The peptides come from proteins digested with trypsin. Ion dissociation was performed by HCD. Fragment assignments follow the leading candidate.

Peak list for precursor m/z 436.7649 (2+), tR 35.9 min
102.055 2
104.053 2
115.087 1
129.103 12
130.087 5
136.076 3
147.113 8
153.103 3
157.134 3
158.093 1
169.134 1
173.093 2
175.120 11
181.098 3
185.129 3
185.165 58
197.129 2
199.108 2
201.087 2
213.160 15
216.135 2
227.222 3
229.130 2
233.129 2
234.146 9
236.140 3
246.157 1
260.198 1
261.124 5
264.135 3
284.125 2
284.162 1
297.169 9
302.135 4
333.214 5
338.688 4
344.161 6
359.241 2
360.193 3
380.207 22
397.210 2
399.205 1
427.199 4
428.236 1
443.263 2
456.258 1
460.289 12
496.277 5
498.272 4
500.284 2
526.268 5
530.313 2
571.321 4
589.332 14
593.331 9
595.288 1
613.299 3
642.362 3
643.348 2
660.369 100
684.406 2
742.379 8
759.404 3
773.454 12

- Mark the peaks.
  175.120: y1
246.157: y2
359.241: y3
460.289: y4
589.332: y5
660.369: y6
773.454: y7
213.160: b2
158.093: y1-NH3
229.130: y2-NH3
443.263: y4-NH3
571.321: y5-H2O
642.362: y6-H2O
643.348: y6-NH3
496.277: b5-H2O
185.165: a2
157.134: internal IA-CO
173.093: internal AE-CO
185.129: internal IA
201.087: internal AE
284.125: internal AET-H2O
302.135: internal AET
102.055: immonium E

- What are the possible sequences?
  VIAETLAR (prob. 0.99)

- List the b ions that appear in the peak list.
  b2.

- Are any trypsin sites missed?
  It has none.

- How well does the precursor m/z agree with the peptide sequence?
  Expected m/z 436.7636; deviation +2.9 ppm.

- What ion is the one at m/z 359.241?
  mz=359.241; ion=y3; description=the last 3 residues (LAR), charge 1+